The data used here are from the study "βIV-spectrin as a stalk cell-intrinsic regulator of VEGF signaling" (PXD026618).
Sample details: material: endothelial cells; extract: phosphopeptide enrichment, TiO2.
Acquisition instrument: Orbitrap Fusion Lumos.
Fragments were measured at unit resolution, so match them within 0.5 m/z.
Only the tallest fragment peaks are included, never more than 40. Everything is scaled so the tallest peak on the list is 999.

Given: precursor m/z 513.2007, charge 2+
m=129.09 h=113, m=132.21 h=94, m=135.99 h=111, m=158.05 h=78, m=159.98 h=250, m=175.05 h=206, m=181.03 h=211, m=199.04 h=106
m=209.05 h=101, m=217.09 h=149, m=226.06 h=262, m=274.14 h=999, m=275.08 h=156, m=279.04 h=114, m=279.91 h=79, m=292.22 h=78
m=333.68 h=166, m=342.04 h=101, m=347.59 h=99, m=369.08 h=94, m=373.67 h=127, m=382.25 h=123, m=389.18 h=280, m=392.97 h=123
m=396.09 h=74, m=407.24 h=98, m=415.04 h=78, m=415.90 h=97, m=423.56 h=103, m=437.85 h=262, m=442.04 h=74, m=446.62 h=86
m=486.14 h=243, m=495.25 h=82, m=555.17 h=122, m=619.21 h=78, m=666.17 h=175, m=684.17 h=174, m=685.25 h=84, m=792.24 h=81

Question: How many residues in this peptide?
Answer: 8 residues.

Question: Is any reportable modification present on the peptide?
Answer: Modified: yes (phosphorylation on S4).

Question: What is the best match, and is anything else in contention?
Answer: ENES[Phospho]PDVR
Estimated confidence: 0.99
Close rivals: n/a

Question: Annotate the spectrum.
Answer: y(1)-NH3 = 158.05 | y(1) = 175.05 | b(2)-H2O = 226.06 | y(2) = 274.14 | y(3) = 389.18 | b(4)-H3PO4 = 442.04 | y(4) = 486.14 | y(5)-H3PO4 = 555.17 | b(5)-H2O = 619.21 | y(6)-H3PO4 = 684.17 | y(6)-H3PO4 M+1 = 685.25

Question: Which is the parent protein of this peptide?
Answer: THO complex subunit 1 (Thoc1, Q8R3N6), residues 557 to 564.

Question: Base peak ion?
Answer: The signal at m/z 274.14 is annotated y(2): the last 2 residues (VR), charge 1+.